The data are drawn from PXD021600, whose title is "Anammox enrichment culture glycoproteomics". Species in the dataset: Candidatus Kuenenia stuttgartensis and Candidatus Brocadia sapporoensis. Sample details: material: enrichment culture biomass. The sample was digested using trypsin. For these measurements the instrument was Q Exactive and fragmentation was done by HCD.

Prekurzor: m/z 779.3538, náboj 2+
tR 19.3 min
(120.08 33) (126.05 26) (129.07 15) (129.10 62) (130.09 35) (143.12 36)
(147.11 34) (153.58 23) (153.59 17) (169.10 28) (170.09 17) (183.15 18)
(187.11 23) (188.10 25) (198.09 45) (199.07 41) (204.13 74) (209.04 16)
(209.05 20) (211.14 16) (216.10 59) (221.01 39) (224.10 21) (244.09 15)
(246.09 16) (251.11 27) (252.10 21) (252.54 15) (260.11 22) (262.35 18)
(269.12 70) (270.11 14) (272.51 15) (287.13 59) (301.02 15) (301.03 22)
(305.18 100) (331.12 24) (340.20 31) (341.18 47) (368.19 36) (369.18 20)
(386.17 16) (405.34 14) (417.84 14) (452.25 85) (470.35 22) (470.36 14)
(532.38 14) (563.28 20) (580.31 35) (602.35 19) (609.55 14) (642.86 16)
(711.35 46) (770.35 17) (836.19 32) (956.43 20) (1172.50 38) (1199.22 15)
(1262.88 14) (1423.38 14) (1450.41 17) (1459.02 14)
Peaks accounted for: 147.11: y1 +K; 204.13: y2 +G; 305.18: y3 +T; 452.25: y4 +F; 580.31: y5 +Q; 711.35: y6 +M; 956.43: y8 +NM; 1172.50: y10 +SE; 216.10: b2 +QS; 287.13: b3 +A; 129.10: y1-H2O; 130.09: y1-NH3; 187.11: y2-NH3; 563.28: y5-NH3; 198.09: b2-H2O; 199.07: b2-NH3; 269.12: b3-H2O; 270.11: b3-NH3; 368.19: b4-H2O; 369.18: b4-NH3; 188.10: a2; 770.35: prec-H2O++; 244.09: EN internal; 246.09: NM internal; 260.11: MQ internal; 331.12: SEN internal; 120.08: F immonium
Candidate peptides:
#1 QSAVSENMMQFTGK - firm
Molecular formula: C64H104N18O23S2 | Calculated mass: 1556.6963 Da | Intensity explained: 59% | Cleavages seen: 10 of 13 | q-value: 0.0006 | From protein: Dihydroxy-acid dehydratase (IlvD, Q1Q7H4) | Location: 389-402 | Protein's organism: Kuenenia stuttgartiensis | Observed mass: 1556.693 Da